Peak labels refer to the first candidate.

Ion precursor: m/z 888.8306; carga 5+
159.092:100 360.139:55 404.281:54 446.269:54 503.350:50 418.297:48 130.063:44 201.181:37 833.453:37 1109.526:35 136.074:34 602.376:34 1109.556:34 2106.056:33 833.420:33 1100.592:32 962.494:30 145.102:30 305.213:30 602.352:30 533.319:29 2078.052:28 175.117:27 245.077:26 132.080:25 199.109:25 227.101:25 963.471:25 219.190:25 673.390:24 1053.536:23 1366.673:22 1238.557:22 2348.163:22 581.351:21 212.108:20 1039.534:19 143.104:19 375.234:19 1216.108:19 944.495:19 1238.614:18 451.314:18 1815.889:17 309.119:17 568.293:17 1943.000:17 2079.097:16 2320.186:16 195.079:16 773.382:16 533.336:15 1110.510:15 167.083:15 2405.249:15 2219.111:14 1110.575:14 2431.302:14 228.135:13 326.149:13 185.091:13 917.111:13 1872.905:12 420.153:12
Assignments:
| m/z | ion |
|---|---|
| 175.117 | y1 |
| 375.234 | y3 |
| 446.269 | y4 |
| 602.352 | y6 |
| 673.390 | y7 |
| 833.420 | y8 |
| 1109.526 | y10 |
| 1238.557 | y11 |
| 418.297 | b1 |
| 533.319 | b2 |
| 1100.592 | b7 |
| 1943.000 | b15 |
| 2106.056 | b16 |
| 1053.536 | b16²⁺ |
| 2219.111 | b17 |
| 2348.163 | b18 |
| 917.111 | b21³⁺ |
| 963.471 | b15-NH3²⁺ |
| 1216.108 | b19-H2O²⁺ |
| 1366.673 | b21-NH3²⁺ |
| 2078.052 | a16 |
| 136.074 | Y immonium |
| 159.092 | W immonium |
| 305.213 | tag ion |
Leading candidate: [iTRAQ8plex]-LN[Deamidated]AQRPDNRIESEGGYIETWNPNNQEFEC[Carbamidomethyl]AGVALSR
Certainty: tentative
Other contenders: [iTRAQ8plex]-LN[Deamidated]AQRPDNRLESEGGYIETWNPNNQEFEC[Carbamidomethyl]AGVALSR, tentative
I/L variants: identical fragment masses.
Neutral mass: 4439.117 Da

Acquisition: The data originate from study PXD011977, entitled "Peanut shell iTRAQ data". The sample derives from Arachis hypogaea. The sample: run type: fraction series; material: shell; extract: high-pH reversed-phase peptide fraction; itraq channels: mixed treatment conditions. Protein digestion was performed with trypsin. For these measurements the instrument was TripleTOF 5600.